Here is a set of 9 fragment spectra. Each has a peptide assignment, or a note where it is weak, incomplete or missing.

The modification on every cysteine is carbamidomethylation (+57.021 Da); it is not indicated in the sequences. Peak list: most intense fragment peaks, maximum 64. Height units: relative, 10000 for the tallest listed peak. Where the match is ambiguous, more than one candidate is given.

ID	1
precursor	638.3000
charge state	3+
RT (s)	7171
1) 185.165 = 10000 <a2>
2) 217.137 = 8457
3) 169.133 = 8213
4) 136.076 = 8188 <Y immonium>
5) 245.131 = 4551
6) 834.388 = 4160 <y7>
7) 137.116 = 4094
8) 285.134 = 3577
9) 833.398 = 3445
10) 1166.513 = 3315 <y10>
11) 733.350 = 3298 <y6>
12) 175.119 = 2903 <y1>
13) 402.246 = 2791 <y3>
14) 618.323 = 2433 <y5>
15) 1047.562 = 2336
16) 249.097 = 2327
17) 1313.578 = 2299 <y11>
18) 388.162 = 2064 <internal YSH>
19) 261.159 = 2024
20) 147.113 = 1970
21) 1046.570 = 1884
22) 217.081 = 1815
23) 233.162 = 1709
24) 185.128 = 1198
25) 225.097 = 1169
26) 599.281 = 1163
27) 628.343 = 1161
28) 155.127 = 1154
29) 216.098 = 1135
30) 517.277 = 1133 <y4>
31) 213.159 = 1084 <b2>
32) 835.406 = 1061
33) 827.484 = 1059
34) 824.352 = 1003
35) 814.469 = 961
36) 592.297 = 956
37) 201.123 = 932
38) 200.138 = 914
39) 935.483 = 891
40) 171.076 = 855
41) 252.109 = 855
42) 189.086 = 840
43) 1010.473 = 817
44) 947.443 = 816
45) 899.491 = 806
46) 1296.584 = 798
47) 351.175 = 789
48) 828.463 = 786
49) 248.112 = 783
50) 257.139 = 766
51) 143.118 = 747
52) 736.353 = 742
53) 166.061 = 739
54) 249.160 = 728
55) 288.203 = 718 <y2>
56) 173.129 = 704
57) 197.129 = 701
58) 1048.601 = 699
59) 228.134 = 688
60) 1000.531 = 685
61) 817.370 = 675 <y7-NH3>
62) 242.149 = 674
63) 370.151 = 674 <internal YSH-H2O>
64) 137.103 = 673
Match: VIYSHFTCATDTDNIR
Assignment confidence: confident, 99%
Modified residues: only the fixed ones
Elemental formula: C82H125N23O28S
Monoisotopic mass: 1911.8785 Da
Protein: Guanine nucleotide-binding protein subunit alpha-14 (GNA14, O95837)

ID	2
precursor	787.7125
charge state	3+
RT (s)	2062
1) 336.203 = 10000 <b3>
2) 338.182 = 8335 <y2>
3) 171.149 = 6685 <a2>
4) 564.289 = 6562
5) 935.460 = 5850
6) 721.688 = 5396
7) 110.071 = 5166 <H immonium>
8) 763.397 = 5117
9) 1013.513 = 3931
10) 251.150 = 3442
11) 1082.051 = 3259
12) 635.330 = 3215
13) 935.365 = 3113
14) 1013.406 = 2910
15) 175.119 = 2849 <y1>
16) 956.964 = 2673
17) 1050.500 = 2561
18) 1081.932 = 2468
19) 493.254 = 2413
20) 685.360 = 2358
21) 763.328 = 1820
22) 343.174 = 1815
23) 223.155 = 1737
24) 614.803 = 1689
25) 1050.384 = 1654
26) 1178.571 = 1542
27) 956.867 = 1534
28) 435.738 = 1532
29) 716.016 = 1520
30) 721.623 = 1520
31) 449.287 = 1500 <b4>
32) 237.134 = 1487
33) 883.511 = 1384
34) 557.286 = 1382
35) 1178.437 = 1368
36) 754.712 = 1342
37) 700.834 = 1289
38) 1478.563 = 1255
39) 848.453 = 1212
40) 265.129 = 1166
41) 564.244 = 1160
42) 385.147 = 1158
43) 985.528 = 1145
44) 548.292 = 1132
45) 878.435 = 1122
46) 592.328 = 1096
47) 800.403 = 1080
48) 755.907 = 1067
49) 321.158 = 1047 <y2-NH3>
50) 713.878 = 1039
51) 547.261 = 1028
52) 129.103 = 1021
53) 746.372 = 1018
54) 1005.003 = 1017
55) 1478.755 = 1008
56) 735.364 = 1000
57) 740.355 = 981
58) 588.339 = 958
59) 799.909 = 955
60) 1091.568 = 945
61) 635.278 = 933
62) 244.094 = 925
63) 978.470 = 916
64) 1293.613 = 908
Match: VVHLYRN[+0.9840]GKDQDGDQAPEYR
Assignment confidence: leaning, 65%
Alternatives: VVHLYRNGKDQ[+0.9840]DGDQAPEYR (doubtful, 15%); VVHLYRNGKDQDGDQ[+0.9840]APEYR (doubtful, 10%)
These differ only in where the modification sits.
Protein: Myelin-oligodendrocyte glycoprotein (MOG, Q16653)

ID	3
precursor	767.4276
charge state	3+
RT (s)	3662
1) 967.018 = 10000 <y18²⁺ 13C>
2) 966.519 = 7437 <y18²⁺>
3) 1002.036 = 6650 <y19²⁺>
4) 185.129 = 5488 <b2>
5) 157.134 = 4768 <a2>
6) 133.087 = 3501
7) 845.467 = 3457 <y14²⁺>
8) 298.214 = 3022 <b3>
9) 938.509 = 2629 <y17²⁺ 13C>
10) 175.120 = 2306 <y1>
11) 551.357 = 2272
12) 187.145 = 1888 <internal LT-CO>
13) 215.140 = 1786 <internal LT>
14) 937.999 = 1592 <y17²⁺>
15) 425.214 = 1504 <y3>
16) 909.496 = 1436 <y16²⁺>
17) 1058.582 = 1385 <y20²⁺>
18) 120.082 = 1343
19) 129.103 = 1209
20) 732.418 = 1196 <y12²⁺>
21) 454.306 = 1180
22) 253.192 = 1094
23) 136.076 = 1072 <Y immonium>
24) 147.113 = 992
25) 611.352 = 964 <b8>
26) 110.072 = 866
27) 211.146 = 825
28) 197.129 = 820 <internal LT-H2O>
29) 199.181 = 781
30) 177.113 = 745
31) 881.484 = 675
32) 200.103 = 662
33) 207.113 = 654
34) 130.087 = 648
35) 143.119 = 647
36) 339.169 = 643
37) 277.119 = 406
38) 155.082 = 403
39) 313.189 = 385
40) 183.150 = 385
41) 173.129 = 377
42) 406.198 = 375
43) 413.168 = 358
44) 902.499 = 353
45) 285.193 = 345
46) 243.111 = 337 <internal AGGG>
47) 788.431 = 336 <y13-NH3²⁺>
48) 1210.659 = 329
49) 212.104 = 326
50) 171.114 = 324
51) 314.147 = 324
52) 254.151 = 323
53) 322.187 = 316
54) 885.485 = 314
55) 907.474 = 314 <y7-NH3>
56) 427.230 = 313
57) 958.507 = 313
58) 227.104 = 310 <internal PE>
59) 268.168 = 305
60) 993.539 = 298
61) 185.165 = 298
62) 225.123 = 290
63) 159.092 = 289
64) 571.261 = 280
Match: ALIAGGGAPEIELALRLTEYSR
Assignment confidence: fairly confident, 90%
Modified residues: none
Elemental formula: C102H170N28O32
Monoisotopic mass: 2299.2536 Da
Protein: T-complex protein 1 subunit delta (CCT4, P50991)

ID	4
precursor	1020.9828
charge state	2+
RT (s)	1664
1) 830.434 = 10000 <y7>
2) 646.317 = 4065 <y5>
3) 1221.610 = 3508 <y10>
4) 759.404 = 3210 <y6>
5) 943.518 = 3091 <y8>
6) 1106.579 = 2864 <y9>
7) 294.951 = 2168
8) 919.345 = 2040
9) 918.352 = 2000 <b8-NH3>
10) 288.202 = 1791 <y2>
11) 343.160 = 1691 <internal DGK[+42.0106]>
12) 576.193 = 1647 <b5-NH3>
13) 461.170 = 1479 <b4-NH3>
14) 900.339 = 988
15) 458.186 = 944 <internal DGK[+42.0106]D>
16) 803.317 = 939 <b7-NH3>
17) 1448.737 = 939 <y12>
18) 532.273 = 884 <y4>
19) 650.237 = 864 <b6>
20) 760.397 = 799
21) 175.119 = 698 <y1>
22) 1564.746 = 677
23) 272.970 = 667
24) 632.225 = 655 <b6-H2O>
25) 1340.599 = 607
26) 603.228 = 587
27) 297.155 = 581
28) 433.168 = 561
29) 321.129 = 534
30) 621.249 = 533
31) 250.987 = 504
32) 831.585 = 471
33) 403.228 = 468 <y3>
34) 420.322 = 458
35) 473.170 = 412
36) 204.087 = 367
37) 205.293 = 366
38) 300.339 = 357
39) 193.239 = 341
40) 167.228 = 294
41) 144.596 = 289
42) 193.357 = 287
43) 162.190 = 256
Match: QDAYDGK[+42.0106]DYIALNEDLR
Assignment confidence: confident, 99%
Modified residues: acetylation on K7
Elemental formula: C88H133N23O33
Monoisotopic mass: 2039.9436 Da
Protein: HLA class I histocompatibility antigen, A alpha chain (HLA-A, P04439)

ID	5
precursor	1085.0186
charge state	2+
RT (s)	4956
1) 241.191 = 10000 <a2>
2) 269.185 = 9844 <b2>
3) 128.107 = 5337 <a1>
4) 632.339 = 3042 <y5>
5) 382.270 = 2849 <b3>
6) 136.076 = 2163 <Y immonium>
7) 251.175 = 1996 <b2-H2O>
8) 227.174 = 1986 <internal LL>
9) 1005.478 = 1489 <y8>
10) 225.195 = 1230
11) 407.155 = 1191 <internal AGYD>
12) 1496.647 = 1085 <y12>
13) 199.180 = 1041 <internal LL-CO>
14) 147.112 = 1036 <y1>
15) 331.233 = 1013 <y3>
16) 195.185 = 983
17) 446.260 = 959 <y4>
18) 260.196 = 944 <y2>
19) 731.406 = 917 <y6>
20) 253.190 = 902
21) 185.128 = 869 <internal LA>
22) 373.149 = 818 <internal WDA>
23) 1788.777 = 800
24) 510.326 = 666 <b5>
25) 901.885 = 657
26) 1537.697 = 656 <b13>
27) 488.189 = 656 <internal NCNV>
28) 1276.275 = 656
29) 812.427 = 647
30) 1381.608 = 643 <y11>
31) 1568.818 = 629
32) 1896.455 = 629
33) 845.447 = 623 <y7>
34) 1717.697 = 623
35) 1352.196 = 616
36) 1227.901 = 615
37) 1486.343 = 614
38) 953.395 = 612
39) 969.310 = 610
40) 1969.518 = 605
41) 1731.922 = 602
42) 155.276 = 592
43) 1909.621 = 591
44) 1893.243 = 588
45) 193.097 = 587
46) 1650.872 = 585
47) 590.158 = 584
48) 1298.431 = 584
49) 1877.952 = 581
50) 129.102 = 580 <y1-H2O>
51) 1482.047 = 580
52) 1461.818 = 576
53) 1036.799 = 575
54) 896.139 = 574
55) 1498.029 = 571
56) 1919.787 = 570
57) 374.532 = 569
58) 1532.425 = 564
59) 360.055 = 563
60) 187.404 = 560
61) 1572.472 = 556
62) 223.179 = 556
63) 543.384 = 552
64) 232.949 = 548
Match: [+42.0106]-LLLAGYDDFNCNVWDALK
Assignment confidence: confident, 99%
Modified residues: acetylation on the N-terminus
Elemental formula: C99H145N23O30S
Monoisotopic mass: 2168.0248 Da
Protein: Guanine nucleotide-binding protein G(I)/G(S)/G(T) subunit beta-1 (GNB1, P62873)

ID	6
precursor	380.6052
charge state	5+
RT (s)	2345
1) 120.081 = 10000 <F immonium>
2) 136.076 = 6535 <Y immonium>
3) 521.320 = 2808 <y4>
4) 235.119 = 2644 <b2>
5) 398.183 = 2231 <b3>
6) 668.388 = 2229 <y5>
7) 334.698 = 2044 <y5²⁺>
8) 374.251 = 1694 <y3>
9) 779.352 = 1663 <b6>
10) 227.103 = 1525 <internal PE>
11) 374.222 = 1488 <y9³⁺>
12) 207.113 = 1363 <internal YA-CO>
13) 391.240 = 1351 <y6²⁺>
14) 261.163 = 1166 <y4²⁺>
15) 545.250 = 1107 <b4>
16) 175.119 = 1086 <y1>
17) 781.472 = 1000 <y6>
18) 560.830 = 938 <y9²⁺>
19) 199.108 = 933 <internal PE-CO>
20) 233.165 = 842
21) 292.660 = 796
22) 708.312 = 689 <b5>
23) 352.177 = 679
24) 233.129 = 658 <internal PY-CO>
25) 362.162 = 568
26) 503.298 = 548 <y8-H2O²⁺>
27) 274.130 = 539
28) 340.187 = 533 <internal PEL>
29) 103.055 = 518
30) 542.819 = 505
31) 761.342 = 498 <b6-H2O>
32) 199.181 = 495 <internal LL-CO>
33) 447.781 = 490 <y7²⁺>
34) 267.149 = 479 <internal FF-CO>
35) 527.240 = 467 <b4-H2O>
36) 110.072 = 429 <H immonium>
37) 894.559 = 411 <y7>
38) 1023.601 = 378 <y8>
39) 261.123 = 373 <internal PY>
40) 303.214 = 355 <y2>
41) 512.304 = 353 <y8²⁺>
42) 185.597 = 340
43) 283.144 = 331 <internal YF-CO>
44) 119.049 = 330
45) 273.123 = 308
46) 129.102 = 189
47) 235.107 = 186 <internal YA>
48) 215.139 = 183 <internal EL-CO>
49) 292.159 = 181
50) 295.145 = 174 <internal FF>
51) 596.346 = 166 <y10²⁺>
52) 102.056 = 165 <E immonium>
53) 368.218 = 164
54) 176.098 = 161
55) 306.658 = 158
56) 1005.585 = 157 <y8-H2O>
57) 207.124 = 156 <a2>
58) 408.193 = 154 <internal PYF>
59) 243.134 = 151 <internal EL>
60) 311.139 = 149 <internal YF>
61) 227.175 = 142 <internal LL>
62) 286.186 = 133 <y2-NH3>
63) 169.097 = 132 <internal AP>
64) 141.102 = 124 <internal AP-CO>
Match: HPYFYAPELLFFAKR
Assignment confidence: confident, 99%
Modified residues: none
Elemental formula: C96H131N21O20
Monoisotopic mass: 1897.9879 Da
Protein: Albumin (ALB, P02768)

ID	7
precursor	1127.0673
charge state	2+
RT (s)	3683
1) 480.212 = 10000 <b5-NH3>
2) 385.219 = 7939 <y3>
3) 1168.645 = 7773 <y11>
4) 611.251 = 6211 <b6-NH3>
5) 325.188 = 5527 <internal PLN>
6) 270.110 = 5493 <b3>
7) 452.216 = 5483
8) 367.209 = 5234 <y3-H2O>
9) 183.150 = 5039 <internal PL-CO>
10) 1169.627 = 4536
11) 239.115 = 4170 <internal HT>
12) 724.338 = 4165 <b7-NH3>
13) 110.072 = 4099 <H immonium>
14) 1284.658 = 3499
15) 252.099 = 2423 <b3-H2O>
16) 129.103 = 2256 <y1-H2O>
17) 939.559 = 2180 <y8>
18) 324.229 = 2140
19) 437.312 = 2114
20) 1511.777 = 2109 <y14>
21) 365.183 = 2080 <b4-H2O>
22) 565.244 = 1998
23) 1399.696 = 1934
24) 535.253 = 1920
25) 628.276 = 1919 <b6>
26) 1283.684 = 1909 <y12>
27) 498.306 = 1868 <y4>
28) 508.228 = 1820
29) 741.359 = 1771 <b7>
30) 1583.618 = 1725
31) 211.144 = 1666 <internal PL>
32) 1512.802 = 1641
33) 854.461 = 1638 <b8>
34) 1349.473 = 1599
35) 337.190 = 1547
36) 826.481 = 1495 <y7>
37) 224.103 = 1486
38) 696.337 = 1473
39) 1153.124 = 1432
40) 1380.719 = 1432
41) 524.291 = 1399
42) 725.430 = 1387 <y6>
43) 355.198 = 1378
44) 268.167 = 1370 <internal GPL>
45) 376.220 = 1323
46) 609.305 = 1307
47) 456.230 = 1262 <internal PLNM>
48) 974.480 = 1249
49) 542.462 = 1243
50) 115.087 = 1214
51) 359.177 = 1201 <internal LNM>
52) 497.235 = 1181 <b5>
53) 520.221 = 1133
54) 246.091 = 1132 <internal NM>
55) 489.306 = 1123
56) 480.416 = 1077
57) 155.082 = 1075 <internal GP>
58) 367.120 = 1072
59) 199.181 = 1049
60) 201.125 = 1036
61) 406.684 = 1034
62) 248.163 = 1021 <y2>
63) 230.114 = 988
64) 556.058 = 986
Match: DGPLNMILDDGGDLTNLIHTK picked at isotope +1
Assignment confidence: fairly confident, 90%
Modified residues: none
Elemental formula: C96H158N26O34S
Monoisotopic mass: 2251.1154 Da
Protein: Adenosylhomocysteinase (AHCY, P23526)

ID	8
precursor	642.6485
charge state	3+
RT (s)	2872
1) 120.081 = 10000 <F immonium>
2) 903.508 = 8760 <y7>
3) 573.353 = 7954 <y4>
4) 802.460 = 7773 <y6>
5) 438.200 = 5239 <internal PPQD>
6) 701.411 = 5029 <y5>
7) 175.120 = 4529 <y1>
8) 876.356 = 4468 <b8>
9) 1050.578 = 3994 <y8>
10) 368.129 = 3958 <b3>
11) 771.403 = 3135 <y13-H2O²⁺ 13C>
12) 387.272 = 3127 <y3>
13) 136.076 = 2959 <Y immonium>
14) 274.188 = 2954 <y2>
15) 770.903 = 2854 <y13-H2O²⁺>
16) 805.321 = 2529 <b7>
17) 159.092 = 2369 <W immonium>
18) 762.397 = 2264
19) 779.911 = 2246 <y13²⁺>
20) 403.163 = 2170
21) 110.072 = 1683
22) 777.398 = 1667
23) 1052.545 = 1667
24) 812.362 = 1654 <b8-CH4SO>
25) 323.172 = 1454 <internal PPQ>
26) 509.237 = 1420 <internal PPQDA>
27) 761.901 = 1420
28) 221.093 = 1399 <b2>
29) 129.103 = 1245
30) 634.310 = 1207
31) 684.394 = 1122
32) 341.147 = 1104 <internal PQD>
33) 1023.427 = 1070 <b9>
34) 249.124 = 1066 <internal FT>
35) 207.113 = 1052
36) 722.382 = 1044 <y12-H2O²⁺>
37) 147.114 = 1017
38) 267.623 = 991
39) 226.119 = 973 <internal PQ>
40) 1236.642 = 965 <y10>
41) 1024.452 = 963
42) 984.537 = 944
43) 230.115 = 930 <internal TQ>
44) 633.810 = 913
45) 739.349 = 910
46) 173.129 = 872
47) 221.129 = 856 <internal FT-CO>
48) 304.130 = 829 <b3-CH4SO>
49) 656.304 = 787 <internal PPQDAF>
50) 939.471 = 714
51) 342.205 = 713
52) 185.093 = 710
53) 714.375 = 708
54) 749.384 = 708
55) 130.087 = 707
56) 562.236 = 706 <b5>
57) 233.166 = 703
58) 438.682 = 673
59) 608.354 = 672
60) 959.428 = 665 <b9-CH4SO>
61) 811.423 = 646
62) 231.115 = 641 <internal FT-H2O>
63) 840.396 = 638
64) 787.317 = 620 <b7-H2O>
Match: YGM[+15.9949]PPQDAFTTQWLVR
Assignment confidence: confident, 99%
Modified residues: oxidation on M3
Elemental formula: C88H128N22O25S
Monoisotopic mass: 1924.9142 Da
Protein: Chromodomain-helicase-DNA-binding protein 4 (CHD4, Q14839)

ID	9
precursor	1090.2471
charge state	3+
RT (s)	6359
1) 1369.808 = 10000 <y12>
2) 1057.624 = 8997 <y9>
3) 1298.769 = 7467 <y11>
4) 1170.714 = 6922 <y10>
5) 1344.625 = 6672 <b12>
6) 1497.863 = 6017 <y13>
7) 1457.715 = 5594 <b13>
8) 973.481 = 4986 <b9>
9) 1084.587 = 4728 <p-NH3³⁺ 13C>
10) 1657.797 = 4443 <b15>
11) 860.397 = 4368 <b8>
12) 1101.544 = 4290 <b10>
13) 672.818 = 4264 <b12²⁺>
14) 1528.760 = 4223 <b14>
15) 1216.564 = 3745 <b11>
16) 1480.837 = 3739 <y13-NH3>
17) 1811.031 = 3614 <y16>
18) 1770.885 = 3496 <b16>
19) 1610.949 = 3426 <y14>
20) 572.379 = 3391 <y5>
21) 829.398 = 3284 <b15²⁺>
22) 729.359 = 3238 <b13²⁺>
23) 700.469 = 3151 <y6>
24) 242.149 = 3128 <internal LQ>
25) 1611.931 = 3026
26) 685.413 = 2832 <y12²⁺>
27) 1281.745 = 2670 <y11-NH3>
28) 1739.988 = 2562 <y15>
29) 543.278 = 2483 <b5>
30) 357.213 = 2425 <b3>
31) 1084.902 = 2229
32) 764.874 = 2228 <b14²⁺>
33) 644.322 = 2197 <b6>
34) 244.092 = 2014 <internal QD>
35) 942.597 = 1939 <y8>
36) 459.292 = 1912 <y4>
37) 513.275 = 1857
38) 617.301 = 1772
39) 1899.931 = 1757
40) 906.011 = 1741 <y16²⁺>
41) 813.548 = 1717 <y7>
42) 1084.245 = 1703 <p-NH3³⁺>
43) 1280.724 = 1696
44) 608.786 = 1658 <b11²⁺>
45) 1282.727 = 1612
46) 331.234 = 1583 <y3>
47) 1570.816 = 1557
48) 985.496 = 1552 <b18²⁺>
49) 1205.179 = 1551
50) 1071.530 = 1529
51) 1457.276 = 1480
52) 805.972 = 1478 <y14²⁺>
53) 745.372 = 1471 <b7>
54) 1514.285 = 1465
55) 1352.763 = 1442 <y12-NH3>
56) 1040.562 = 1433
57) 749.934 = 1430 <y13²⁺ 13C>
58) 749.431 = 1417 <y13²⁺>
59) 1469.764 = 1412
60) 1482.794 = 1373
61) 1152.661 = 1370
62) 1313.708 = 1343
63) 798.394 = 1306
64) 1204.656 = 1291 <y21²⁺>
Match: KLDGETTDLQDQIAELQAQIDELKLQLAK picked at isotope +1
Assignment confidence: fairly confident, 90%
Modified residues: none
Elemental formula: C141H239N37O51
Monoisotopic mass: 3266.7246 Da
Protein: Myosin-10 (MYH10, P35580)

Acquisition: The sample derives from Homo sapiens. Digestion: trypsin. Fragmentation | HCD.